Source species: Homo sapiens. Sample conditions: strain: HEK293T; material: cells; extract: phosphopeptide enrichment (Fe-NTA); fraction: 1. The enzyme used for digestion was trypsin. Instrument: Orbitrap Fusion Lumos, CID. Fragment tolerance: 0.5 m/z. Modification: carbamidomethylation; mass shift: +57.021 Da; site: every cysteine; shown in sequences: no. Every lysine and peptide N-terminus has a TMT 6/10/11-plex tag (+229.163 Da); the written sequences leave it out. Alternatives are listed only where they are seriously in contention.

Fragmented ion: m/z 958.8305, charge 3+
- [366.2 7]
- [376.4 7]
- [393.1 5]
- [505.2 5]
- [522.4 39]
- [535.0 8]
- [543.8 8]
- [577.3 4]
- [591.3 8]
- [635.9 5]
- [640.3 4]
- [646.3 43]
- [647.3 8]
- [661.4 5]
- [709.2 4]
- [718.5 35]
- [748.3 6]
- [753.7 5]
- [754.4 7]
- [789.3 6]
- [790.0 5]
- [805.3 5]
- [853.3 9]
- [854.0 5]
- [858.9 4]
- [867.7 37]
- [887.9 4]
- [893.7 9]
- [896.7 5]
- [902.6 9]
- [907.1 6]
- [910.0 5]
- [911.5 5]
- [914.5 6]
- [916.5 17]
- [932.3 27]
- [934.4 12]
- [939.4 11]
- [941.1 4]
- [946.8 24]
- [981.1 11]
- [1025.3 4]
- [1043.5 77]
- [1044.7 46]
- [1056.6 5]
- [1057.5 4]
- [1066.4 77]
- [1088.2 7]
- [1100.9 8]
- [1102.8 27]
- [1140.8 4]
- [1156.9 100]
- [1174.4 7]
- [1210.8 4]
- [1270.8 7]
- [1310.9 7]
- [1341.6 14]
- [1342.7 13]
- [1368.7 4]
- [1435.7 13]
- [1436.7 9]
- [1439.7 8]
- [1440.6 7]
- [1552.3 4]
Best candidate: SLFS(ph)PQNTLAAPTGHPPTSGVEK, probability 90% / SLFSPQNT(ph)LAAPTGHPPTSGVEK, probability 5%
The site of the modification is ambiguous.
Molecular formula: C119[13C]8H203N30[15N]2O41P; Calculated monoisotopic mass: 2873.4730 Da; Mass error: -1.2 ppm; Explained intensity: 58%; Bonds covered: 13 of 22; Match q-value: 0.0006
Peak labels for the leading candidate: {"y19++": 1066.4, "y8": 1043.5, "y8 isotope": 1044.7, "b4-H3PO4": 646.3, "y8++": 522.4, "b15-H3PO4++": 867.7, "y12++": 718.5, "y7": 946.8, "b15++": 916.5, "b11-H3PO4": 1341.6, "b11-H3PO4 isotope": 1342.7, "y12": 1435.7, "y12 isotope": 1436.7, "b11": 1439.7, "b4-H3PO4 isotope": 647.3, "y9++": 591.3, "y1": 376.4, "b11 isotope": 1440.6, "y14++": 789.3, "y5": 748.3, "y16++": 896.7, "y4": 661.4, "y2": 505.2, "b3": 577.3, "b10": 1368.7}